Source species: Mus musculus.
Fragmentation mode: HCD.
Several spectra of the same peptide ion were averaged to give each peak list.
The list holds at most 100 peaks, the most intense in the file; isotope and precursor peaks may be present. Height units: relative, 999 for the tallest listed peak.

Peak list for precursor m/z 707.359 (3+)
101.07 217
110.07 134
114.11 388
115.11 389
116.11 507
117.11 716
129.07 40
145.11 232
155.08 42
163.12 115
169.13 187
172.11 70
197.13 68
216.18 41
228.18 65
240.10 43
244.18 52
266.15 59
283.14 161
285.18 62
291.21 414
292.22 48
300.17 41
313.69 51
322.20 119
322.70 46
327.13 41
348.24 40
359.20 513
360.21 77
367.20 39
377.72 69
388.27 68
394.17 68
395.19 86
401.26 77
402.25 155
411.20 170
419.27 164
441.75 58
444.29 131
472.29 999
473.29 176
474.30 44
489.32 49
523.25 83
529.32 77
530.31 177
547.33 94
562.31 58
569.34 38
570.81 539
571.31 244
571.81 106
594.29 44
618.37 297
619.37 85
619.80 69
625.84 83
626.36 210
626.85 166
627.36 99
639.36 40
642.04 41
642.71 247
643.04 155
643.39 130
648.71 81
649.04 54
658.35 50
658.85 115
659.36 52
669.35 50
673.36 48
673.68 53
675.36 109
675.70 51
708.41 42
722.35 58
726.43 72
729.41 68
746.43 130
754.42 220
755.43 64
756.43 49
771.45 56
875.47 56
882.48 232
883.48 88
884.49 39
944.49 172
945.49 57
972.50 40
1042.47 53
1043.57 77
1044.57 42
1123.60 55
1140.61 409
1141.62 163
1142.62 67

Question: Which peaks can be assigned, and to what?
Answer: 291.21 -> y_1+; 419.27 -> y_2+; 547.33 -> y_3+; 618.37 -> y_4+; 746.43 -> y_5+; 875.47 -> y_6+; 1042.47 -> y_7+; 619.80 -> y_9++; 244.18 -> b_1+; 359.20 -> b_2+; 472.29 -> b_3+; 569.34 -> b_4+; 626.36 -> b_5+; 754.42 -> b_6+; 882.48 -> b_7+; 401.26 -> y_2-H2O+; 402.25 -> y_2-NH3+; 529.32 -> y_3-H2O+; 530.31 -> y_3-NH3+; 729.41 -> y_5-NH3+; 944.49 -> y_7-H3PO4+; 1043.57 -> y_8-H3PO4+; 1140.61 -> y_9-H3PO4+; 570.81 -> y_9-H3PO4++; 216.18 -> a_1+; 444.29 -> a_3+; 726.43 -> a_6+; 155.08 -> PG internal; 169.13 -> PV-CO internal; 197.13 -> PV internal; 283.14 -> PGQ internal; 411.20 -> PGQQ internal; 101.07 -> Q immonium; 145.11 -> whole tag; 114.11 -> reporter; 115.11 -> reporter; 116.11 -> reporter; 117.11 -> reporter; 292.22 -> y_1+ isotope; 360.21 -> b_2+ isotope; 473.29 -> b_3+ isotope; 474.30 -> b_3+ 2nd isotope; 571.31 -> y_9-H3PO4++ isotope; 571.81 -> y_9-H3PO4++ 2nd isotope; 619.37 -> y_4+ isotope; 627.36 -> b_5+ isotope; 755.43 -> b_6+ isotope; 756.43 -> b_6+ 2nd isotope; 883.48 -> b_7+ isotope; 884.49 -> b_7+ 2nd isotope; 945.49 -> y_7-H3PO4+ isotope; 1044.57 -> y_8-H3PO4+ isotope; 1141.62 -> y_9-H3PO4+ isotope; 1142.62 -> y_9-H3PO4+ 2nd isotope

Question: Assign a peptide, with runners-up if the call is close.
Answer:
1. [+144.1021]-VDLPGQQPVS[+79.9663]EQAQQK[+144.1021], probability 0.99

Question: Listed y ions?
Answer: y1, y2, y3, y4, y5, y6, y7 and y9.

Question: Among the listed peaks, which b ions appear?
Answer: b1, b2, b3, b4, b5, b6 and b7.

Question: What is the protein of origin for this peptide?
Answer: Alpha-2-antiplasmin (Serpinf2, Q61247), residues 28 to 43.